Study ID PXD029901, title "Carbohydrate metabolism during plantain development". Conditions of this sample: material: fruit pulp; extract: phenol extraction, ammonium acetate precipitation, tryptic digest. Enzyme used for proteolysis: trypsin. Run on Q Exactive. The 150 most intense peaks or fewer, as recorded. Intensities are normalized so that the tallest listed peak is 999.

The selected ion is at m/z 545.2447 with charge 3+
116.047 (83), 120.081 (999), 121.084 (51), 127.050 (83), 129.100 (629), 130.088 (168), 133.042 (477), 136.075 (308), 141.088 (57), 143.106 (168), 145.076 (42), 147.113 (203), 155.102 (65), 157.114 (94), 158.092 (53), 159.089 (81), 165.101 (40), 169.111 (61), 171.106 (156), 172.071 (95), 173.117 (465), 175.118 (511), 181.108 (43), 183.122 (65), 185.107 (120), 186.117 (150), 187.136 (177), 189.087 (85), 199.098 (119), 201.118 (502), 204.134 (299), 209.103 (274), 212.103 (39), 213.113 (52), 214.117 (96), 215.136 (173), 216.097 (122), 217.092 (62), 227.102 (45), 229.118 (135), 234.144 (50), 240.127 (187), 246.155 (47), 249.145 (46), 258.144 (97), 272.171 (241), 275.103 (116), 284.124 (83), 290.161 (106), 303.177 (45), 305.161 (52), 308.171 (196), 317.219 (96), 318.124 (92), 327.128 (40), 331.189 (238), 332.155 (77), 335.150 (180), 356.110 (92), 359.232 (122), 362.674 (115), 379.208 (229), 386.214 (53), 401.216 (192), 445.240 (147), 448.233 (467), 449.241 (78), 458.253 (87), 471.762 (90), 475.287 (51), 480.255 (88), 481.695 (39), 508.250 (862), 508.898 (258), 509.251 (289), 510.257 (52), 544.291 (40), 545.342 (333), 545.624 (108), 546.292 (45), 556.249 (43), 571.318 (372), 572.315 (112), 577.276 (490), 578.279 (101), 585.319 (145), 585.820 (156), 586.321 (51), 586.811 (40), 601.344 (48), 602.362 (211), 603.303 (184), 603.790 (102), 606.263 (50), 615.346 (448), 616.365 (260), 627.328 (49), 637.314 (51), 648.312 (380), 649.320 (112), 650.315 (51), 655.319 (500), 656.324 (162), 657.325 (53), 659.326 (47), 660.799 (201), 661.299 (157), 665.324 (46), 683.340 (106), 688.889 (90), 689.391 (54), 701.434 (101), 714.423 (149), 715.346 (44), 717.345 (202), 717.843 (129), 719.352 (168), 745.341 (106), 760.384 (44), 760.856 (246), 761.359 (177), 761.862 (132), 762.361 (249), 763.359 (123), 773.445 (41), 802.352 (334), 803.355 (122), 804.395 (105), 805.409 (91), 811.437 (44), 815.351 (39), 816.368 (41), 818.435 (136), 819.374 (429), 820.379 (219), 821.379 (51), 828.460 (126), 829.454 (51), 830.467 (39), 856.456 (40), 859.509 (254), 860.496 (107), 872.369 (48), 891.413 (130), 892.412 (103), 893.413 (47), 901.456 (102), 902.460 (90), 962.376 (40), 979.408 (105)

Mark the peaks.
F immonium = 120.081, F immonium M+1 = 121.084, C(cam) immonium = 133.042, y1-17 = 158.092, y1 = 175.118, a2 = 181.108, b2 = 209.103, b3-18 = 290.161, b3 = 308.171, y2-17 = 318.124, y2 = 335.150, b4 = 379.208, y3 = 448.233, y3 M+1 = 449.241, a5 = 480.255, y8-17^2+ = 481.695, b5 = 508.250, b5 M+1 = 509.251, b5 M+2 = 510.257, y4 = 577.276, y4 M+1 = 578.279, a6 = 627.328, b6-18 = 637.314, y5 = 648.312, y5 M+1 = 649.320, b6 = 655.319, b6 M+1 = 656.324, b6 M+2 = 657.325, y6 = 762.361, y6 M+1 = 763.359, y7-17 = 802.352, y7-17 M+1 = 803.355, b7 = 815.351, y7 = 819.374, y7 M+1 = 820.379, y7 M+2 = 821.379, b8 = 872.369, y8-17 = 962.376, y8 = 979.408

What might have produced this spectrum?
HAVAEFC(+57.02)GNAELC(+57.02)R [confident]

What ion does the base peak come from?
The signal at m/z 120.081 is annotated F immonium: the immonium ion of phenylalanine.